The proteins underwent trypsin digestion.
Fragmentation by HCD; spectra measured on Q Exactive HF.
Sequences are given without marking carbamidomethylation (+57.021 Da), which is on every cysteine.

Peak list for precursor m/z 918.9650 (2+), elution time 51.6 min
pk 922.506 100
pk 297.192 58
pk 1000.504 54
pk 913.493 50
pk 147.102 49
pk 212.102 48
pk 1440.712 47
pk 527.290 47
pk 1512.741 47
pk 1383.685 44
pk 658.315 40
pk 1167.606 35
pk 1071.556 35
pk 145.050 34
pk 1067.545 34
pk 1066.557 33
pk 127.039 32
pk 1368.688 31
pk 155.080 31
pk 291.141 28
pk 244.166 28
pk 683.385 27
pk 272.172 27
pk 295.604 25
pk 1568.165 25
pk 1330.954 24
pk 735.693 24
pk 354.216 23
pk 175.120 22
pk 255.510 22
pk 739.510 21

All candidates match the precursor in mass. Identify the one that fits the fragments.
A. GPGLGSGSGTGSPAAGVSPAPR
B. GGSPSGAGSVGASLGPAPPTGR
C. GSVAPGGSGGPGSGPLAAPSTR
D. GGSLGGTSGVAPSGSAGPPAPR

Selected: A, GPGLGSGSGTGSPAAGVSPAPR.

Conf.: near certain
Peak annotations:
ion	m/z
y1	175.12
y2	272.17
y5	527.29
y7	683.39
y10	922.51
y12	1066.56
y13	1167.61
y16	1368.69
y18	1512.74
b2	155.08
b3	212.10